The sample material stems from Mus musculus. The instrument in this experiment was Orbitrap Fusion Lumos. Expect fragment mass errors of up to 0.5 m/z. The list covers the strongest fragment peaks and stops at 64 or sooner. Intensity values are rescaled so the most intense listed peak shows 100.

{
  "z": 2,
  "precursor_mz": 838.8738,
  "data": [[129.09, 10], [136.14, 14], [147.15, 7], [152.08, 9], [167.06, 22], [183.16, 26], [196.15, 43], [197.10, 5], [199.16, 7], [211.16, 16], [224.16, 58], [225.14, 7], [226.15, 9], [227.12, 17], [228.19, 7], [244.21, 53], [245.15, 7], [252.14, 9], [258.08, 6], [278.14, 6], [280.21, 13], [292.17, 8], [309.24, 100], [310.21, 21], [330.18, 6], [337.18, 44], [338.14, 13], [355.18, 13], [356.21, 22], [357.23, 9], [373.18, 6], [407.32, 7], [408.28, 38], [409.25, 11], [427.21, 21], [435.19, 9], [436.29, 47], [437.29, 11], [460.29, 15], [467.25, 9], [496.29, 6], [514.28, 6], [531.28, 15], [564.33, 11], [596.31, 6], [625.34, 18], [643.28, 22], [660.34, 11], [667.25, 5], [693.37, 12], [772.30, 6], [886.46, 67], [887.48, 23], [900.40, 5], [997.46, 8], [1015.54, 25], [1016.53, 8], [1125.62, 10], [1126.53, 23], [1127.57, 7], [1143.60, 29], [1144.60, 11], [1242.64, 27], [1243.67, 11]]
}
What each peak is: 129.09 -> y1-H2O, 147.15 -> y1, 224.16 -> b3-H3PO4, 226.15 -> y2-H2O, 227.12 -> y2-NH3, 244.21 -> y2, 337.18 -> b4-H3PO4, 355.18 -> y3-H2O, 356.21 -> y3-NH3, 373.18 -> y3, 407.32 -> a4, 435.19 -> b4, 436.29 -> b5-H3PO4, 437.29 -> b5-H3PO4 isotope, 460.29 -> y4, 514.28 -> y5-NH3, 531.28 -> y5, 564.33 -> b6-H3PO4, 643.28 -> y6-NH3, 660.34 -> y6, 693.37 -> b7-H3PO4, 772.30 -> y7-NH3, 886.46 -> y8, 887.48 -> y8 isotope, 997.46 -> y9-H2O, 1015.54 -> y9, 1016.53 -> y9 isotope, 1125.62 -> y10-H2O, 1126.53 -> y10-NH3, 1127.57 -> y10-NH3 isotope, 1143.60 -> y10, 1144.60 -> y10 isotope, 1242.64 -> y11, 1243.67 -> y11 isotope
Candidate sequences:
1. GS[Phospho]PIVQEPEEASEPK (near certain, 99%)
Chemical formula: C68H110N17O30P | Monoisotopic mass: 1675.7342 Da | Error: -0.7 ppm | Intensity explained: 58%